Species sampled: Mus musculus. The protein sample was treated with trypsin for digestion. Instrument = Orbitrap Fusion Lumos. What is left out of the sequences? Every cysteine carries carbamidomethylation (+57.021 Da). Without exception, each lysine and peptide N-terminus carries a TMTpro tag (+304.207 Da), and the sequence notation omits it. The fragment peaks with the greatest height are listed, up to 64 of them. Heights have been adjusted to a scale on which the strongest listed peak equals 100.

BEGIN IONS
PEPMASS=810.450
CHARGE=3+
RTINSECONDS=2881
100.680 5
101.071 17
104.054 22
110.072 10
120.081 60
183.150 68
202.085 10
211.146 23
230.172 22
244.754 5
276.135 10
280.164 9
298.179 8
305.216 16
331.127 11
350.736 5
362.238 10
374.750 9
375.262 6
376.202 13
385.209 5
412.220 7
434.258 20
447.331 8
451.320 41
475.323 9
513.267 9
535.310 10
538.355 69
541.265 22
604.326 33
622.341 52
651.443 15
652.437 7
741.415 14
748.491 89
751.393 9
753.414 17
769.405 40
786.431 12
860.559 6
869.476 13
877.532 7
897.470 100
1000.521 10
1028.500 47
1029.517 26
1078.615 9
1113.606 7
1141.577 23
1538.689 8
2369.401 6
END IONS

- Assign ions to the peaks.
  - 101.071: Imm-Q
- 104.054: Imm-M
- 120.081: Imm-F
- 183.150: LP-CO internal
- 202.085: SN internal
- 211.146: LP internal
- 276.135: FQ internal
- 280.164: PIS-H2O internal
- 298.179: PIS internal
- 305.216: cleaved tag
- 331.127: SNE internal
- 374.750: y4++
- 412.220: PISN internal
- 434.258: b1
- 451.320: y1
- 535.310: b2
- 538.355: y2
- 541.265: PISNE internal
- 604.326: b3-H2O
- 622.341: b3
- 651.443: y3
- 741.415: a4
- 748.491: y4
- 751.393: b4-H2O
- 769.405: b4
- 869.476: a5
- 877.532: y5
- 897.470: b5
- 1028.500: b6
- 1078.615: y7
- 1141.577: b7

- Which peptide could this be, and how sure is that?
  ETSFQMLPISNEPISK (secure)